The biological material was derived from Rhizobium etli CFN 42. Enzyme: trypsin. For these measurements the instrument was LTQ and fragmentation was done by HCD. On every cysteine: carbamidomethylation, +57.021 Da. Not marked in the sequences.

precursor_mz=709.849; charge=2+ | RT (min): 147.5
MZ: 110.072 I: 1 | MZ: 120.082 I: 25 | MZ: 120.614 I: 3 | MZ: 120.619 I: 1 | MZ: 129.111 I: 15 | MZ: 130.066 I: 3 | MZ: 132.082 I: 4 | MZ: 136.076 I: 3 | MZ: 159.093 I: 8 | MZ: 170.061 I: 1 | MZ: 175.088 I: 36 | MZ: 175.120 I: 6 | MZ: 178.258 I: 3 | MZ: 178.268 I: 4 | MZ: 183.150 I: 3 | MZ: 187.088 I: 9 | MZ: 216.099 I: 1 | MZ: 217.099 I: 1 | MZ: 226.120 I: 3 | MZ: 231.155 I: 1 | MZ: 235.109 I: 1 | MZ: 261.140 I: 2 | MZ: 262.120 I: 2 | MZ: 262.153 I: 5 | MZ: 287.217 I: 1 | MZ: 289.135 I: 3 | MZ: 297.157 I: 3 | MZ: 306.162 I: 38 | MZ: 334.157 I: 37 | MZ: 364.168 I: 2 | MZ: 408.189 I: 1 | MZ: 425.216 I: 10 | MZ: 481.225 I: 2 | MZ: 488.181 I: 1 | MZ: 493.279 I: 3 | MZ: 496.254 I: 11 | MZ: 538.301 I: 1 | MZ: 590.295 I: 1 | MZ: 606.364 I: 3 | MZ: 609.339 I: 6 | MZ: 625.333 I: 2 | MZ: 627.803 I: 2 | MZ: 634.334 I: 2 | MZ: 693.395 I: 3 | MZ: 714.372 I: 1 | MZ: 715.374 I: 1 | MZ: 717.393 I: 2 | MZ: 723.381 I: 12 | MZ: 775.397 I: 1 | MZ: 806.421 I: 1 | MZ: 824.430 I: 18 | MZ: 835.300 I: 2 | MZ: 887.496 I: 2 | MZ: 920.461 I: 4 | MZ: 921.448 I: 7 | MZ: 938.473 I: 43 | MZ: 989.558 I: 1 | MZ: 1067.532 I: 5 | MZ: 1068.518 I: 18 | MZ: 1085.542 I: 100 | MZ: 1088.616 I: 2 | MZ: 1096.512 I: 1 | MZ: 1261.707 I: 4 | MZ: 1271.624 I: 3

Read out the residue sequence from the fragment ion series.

The 2+ precursor at m/z 709.849 corresponds to a neutral mass of 1417.683 Da.

y ions, from the C-terminus, starting at water plus a proton (19.018):
y1 175.120: +156.102 = R
y2 262.153: +87.033 = S
y3 425.216: +163.063 = Y
y4 496.254: +71.038 = A
y5 609.339: +113.085 = L/I
y6 723.381: +114.042 = N
y7 824.430: +101.049 = T
y8 938.473: +114.043 = N
y9 1085.542: +147.069 = F
y10 1271.624: +186.082 = W
Remaining mass between the last y ion and MH+: 147.07 = F

The b ladder begins at 1.007 (a proton) and is read from the N-terminus:
b2 334.157: +333.150 = a gap that could be F + W
b3 481.225: +147.068 = F

The matched sequence, FWFNTNLAYSR, has a theoretical mass of 1417.678 Da. The steps do not tell L from I, so the letters chosen there are not shown by the ladders.

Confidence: 99%
Ion assignments:
y1: 175.120
y2: 262.153
y3: 425.216
y4: 496.254
y5: 609.339
y6: 723.381
y7: 824.430
y8: 938.473
y9: 1085.542
y10: 1271.624
b2: 334.157
b3: 481.225
y3-NH3: 408.189
y7-H2O: 806.421
y8-H2O: 920.461
y8-NH3: 921.448
y9-H2O: 1067.532
y9-NH3: 1068.518
y10-NH3 2+: 627.803
a2: 306.162
int(NT): 216.099
int(AY): 235.109
int(FN): 262.120
imm(F): 120.082
imm(Y): 136.076
imm(W): 159.093